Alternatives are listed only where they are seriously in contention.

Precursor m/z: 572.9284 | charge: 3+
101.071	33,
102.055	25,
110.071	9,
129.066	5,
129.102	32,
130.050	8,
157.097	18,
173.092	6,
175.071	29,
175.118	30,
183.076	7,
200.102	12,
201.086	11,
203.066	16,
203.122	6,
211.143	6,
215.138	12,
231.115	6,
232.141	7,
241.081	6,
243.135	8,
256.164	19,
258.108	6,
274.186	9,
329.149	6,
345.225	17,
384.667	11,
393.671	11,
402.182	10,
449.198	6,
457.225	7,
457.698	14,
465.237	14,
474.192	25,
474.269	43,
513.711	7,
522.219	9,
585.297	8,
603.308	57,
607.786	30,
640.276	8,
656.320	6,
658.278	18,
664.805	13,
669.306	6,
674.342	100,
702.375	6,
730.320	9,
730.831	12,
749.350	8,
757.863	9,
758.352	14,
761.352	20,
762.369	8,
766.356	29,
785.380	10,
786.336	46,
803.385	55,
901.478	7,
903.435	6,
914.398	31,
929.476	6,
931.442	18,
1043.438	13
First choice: DSDRPSQQEAEEAVR, probability 0.99
PTMs: none
Molecular formula: C67H109N23O30
Monoisotopic mass: 1715.7711 Da
Precursor error: -4.5 ppm
Explained intensity: 65%
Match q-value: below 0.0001
Observed mass: 1715.763 Da
Stretches of unproven order: D1-S2, D3-R4, P5-S6
Fragment assignments: 101.07: imm. Q; 102.06: imm. E; 173.09: internal EA-CO; 175.07: a2; 175.12: y1; 183.08: internal EA-H2O; 201.09: internal EA; 203.07: b2; 258.11: internal QE; 274.19: y2; 345.23: y3; 384.67: b7-H2O²⁺; 393.67: b7²⁺; 457.23: y8-H2O²⁺; 457.70: b8²⁺; 474.19: b4; 474.27: y4; 513.71: b9-NH3²⁺; 522.22: b9²⁺; 585.30: y5-H2O; 603.31: y5; 658.28: b6; 674.34: y6; 749.35: y13-NH3²⁺; 757.86: y13²⁺; 785.38: y7-H2O; 786.34: b7; 803.39: y7; 914.40: b8; 931.44: y8; 1043.44: b9

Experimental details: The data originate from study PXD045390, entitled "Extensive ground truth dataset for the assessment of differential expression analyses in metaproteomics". enzyme=trypsin. Acquisition: HCD on Orbitrap Exploris 480.